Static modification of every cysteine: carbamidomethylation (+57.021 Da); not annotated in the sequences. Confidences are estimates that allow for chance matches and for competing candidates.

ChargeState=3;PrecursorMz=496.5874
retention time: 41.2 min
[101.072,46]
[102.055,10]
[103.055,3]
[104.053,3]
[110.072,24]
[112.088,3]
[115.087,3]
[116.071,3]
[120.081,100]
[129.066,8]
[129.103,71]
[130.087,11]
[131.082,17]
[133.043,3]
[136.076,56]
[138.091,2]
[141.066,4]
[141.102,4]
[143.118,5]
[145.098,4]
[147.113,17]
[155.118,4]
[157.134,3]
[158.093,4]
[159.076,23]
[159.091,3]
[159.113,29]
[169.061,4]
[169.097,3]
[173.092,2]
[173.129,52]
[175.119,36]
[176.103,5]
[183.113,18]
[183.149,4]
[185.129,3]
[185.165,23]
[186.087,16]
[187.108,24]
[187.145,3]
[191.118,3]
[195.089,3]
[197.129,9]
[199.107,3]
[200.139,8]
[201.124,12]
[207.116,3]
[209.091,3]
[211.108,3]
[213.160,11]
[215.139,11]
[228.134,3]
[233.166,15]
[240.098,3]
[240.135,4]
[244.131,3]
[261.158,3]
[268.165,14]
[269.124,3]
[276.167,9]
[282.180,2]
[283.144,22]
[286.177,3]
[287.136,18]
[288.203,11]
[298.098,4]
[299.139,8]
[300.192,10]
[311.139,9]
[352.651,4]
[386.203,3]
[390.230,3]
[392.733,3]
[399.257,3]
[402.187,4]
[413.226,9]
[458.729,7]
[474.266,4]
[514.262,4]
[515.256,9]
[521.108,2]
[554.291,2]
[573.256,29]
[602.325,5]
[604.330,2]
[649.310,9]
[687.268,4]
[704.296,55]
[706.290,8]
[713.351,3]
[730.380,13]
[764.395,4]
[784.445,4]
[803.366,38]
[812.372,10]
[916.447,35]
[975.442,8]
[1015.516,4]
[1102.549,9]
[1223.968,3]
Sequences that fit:
  TGQVSVLVMCHTR (99%)
Chemical formula: C61H106N20O19S2 | Calculated mass: 1486.7385 Da | Precursor error: +1.3 ppm | Share of listed intensity explained: 37% | Cleavages seen: 11 of 12 | From protein: Spliceosome RNA helicase DDX39B (DDX39B, Q13838) | Position in protein: 111-123 | Measured neutral mass: 1486.740 Da | Residues the ladder does not order: T1-G2
Ions assigned: 175.119 is y1 | 276.167 is y2 | 413.226 is y3 | 207.116 is y3++ | 573.256 is y4 | 704.296 is y5 | 352.651 is y5++ | 803.366 is y6 | 402.187 is y6++ | 916.447 is y7 | 458.729 is y7++ | 1015.516 is y8 | 1102.549 is y9 | 159.076 is b2 | 287.136 is b3 | 386.203 is b4 | 158.093 is y1-NH3 | 687.268 is y5-NH3 | 141.066 is b2-H2O | 269.124 is b3-H2O | 554.291 is b6-H2O | 131.082 is a2 | 268.165 is internal VSV-H2O | 282.180 is internal SVL-H2O | 286.177 is internal VSV | 300.192 is internal SVL | 101.072 is imm Q | 104.053 is imm M | 110.072 is imm H | 112.088 is imm R-NH3 | 133.043 is imm C(cam)

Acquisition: In terms of species, the sample is from Homo sapiens. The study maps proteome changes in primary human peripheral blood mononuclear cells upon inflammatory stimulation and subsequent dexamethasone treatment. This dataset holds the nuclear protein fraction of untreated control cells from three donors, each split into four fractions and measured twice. Sample details: material: peripheral blood mononuclear cells; treatment: untreated control; extract: nuclear proteins; method: Q Exactive LC-MS/MS. MS2 fragmentation method: HCD.